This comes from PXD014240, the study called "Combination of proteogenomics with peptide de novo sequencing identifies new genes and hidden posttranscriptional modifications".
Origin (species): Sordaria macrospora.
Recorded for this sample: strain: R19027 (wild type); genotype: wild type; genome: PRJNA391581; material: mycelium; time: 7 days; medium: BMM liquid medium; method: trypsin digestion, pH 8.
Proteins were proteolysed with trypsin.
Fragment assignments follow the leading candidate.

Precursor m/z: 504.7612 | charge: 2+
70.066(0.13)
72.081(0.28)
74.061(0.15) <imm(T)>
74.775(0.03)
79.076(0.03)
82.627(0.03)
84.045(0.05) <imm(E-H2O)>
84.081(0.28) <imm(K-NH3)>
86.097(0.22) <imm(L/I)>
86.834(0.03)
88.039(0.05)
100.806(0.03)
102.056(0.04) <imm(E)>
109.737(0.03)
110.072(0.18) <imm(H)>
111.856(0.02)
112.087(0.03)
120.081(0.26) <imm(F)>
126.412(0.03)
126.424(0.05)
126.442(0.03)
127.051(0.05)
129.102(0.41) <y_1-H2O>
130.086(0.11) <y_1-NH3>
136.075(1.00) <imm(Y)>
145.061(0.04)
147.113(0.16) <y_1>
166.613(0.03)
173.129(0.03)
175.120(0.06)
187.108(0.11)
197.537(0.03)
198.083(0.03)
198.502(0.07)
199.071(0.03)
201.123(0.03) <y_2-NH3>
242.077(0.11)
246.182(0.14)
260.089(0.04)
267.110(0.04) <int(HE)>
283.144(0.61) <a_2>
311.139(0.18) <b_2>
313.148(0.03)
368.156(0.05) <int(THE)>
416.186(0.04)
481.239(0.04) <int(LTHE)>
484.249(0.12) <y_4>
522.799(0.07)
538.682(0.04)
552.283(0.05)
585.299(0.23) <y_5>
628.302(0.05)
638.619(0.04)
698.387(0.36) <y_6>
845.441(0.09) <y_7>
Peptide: YFLTHEAK
ID confidence: confident
Chemical formula: C48H69N11O13 | Theoretical neutral mass: 1007.5076 Da | Matched intensity: 71% | Protein: ubiquitinyl hydrolase 1 (SMACR_01914, A0A8S8ZT38) | Order not shown by the fragments: H5-A7